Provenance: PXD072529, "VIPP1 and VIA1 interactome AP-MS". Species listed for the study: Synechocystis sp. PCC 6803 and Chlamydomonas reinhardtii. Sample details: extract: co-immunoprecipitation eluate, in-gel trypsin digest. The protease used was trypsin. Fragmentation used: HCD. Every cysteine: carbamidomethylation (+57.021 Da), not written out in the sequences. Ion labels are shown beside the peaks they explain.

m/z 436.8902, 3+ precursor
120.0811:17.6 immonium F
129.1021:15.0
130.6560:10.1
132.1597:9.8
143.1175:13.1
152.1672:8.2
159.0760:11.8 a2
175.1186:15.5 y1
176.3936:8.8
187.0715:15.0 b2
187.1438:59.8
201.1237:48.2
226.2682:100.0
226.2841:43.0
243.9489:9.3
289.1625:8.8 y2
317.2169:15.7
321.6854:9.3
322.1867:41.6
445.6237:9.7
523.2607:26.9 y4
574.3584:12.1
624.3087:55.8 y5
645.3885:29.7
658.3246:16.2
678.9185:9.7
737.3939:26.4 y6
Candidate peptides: {"GEANSIITSFNR": "secure"}
Matched intensity: 27%; Bond coverage: 6 of 11; Organism: Chlamydomonas reinhardtii; Residues the ladder does not order: G1-E2, A3-I6, S9-F10